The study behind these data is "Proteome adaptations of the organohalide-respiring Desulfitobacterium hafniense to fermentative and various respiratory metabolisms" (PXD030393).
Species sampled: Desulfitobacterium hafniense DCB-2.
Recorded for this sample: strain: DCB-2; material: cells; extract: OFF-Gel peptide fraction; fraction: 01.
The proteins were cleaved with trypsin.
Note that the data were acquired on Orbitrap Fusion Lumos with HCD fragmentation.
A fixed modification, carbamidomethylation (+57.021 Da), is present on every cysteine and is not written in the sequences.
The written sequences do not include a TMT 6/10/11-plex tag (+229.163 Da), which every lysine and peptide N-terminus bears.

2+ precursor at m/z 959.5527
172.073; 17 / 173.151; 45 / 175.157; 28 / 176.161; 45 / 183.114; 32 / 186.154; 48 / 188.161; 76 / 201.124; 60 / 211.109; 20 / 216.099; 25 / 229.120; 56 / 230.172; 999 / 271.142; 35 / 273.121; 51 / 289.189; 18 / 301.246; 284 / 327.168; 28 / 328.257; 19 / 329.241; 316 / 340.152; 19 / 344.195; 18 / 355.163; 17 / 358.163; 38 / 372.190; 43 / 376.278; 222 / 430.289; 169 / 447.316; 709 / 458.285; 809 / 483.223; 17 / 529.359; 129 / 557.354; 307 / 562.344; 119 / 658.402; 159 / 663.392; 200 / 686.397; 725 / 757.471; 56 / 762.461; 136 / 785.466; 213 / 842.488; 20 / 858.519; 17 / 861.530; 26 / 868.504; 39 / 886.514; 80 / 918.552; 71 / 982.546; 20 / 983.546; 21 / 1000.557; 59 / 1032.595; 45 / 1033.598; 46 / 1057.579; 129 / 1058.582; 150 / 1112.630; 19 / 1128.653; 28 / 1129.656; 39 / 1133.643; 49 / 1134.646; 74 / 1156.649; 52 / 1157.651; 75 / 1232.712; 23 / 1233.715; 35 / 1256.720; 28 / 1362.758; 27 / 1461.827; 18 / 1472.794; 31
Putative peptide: VEVEVTNGVVTDAK - very strong, 99%
PTMs: only the fixed ones
Chemical formula: C78[13C]8H146N18[15N]2O28
Calculated mass: 1917.0825 Da
Mass error: +4.4 ppm
Cleavages seen: 13 of 13
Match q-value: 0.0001
Taxon: Desulfitobacterium hafniense
Measured neutral mass: 1917.091 Da
Order not fixed by the main ion series: none
Marked peaks: int. NG (172.07), int. VT-H2O (183.11), int. VT (201.12), int. EV-H2O (211.11), int. TN (216.10), int. EV (229.12), tag ion (230.17), int. NGV (271.14), int. TNG (273.12), a1 (301.25), b1 (329.24), int. EVE-H2O (340.15), int. EVE (358.16), int. VTNG (372.19), y1 (376.28), a2 (430.29), y2 (447.32), b2 (458.29), a3 (529.36), b3 (557.35), y3 (562.34), a4 (658.40), y4 (663.39), b4 (686.40), a5 (757.47), y5 (762.46), b5 (785.47), a6 (858.52), y6 (861.53), b6-H2O (868.50), b6 (886.51), y7 (918.55), b7-H2O (982.55), b7-H2O M+1 (983.55), b7 (1000.56), y8 (1032.60), y8 M+1 (1033.60), b8 (1057.58), b8 M+1 (1058.58), a9 (1128.65), a9 M+1 (1129.66), y9 (1133.64), b9 (1156.65), y10 (1232.71), y10 M+1 (1233.72)